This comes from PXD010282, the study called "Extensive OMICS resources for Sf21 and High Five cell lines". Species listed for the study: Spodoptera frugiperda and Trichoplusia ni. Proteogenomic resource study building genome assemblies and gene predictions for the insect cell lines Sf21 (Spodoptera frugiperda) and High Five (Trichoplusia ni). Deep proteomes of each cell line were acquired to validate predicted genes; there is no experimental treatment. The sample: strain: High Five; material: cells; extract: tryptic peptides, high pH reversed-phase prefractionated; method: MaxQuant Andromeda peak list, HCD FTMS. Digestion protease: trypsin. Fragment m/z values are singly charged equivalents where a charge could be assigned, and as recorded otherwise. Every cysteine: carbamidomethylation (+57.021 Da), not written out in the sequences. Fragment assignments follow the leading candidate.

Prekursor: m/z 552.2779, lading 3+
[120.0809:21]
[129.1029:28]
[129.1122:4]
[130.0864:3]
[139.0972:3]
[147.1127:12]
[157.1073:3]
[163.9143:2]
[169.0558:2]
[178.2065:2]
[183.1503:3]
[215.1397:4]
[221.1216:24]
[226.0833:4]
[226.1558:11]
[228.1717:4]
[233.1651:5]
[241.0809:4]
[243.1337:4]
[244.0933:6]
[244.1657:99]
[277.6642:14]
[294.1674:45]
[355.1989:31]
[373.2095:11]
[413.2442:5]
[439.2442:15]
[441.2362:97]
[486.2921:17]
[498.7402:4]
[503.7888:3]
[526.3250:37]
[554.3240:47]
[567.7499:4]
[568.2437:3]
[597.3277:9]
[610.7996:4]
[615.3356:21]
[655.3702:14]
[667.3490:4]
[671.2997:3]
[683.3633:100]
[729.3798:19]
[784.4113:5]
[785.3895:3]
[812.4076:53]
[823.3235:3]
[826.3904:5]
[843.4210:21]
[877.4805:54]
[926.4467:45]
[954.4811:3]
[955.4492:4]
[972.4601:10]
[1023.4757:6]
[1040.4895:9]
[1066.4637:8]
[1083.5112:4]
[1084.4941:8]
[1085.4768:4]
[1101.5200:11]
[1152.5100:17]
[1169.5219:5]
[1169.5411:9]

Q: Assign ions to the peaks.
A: 147.1127: y(1), 244.1657: y(2), 373.2095: y(3), 486.2921: y(4), 615.3356: y(5), 729.3798: y(6), 843.4210: y(7), 972.4601: y(8), 294.1674: b(2), 441.2362: b(3), 221.1216: b(3)^2+, 554.3240: b(4), 277.6642: b(4)^2+, 683.3633: b(5), 812.4076: b(6), 926.4467: b(7), 1040.4895: b(8), 1169.5411: b(9), 129.1029: y(1)-H2O, 130.0864: y(1)-NH3, 226.1558: y(2)-H2O, 355.1989: y(3)-H2O, 597.3277: y(5)-H2O, 826.3904: y(7)-NH3, 1023.4757: b(8)-NH3, 1152.5100: b(9)-NH3, 129.1122: a(1), 413.2442: a(3), 526.3250: a(4), 655.3702: a(5), 784.4113: a(6), 215.1397: int(LE-CO), 226.0833: int(EN-H2O), 243.1337: int(LE), 244.0933: int(EN), 120.0809: immonium F

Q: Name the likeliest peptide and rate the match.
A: RHFLEENNELEPK (0.99)

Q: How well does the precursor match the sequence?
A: From the calculated m/z, 552.2776, an error of +0.5 ppm follows.

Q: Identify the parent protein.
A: Pre-mRNA-splicing factor 38 (LOC118279365, A0A9R0DIF7, Spodoptera frugiperda), residues 168 to 180 (shared; other genes: 1).

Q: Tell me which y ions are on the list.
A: y1, y2, y3, y4, y5, y6, y7 and y8.

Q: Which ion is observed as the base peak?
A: The peak at m/z 683.3633 is the ion b(5), which here means the first 5 residues (RHFLE), charge 1+.